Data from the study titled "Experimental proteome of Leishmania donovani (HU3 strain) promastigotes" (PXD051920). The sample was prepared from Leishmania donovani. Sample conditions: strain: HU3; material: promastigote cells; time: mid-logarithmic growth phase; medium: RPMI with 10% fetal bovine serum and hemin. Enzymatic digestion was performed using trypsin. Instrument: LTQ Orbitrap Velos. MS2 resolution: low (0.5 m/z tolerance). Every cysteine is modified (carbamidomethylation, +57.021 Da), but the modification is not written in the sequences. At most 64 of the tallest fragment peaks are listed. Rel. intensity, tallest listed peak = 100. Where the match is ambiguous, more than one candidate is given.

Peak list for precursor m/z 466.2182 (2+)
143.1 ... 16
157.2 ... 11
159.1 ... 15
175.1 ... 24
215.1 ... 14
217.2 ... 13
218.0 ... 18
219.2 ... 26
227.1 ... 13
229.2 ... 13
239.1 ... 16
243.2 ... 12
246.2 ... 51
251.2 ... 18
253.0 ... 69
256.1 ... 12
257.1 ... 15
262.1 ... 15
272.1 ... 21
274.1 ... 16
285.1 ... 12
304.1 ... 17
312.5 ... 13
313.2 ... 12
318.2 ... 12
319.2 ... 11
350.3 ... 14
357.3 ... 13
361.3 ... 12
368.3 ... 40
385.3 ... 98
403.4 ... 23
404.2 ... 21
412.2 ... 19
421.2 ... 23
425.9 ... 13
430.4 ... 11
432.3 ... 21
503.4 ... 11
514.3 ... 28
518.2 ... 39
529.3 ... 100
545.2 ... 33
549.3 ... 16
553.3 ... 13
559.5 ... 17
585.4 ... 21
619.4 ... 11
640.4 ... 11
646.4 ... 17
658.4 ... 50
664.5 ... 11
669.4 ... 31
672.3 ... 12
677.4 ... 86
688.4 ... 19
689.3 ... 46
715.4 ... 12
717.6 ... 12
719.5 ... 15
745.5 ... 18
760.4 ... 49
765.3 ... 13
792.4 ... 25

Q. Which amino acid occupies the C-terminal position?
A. Arginine (R)

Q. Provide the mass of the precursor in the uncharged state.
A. 930.422 Da; that is (m/z − 1.00728) times 2.

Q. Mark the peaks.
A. 175.1 is y1; 361.3 is y3; 432.3 is y4; 529.3 is y5; 658.4 is y6; 745.5 is y7; 274.1 is b2; 157.2 is y1-18; 229.2 is y2-17; 256.1 is b2-18; 385.3 is b3-18; 553.3 is b5-18; 246.2 is y2 or a2

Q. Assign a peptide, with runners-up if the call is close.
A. WSEPADAR
Est. probability: 99%

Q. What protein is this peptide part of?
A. Histidine phosphatase (Branch 2) family protein (CGC21_13650, E9BTY1), residues 402 to 409; the same sequence is also encoded elsewhere (other genes: 2).

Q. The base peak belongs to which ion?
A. m/z 529.3 is due to y5, that is, the last 5 residues (PADAR), charge 1+.

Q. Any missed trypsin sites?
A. Missed sites: 0.

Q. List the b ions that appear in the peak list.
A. b2.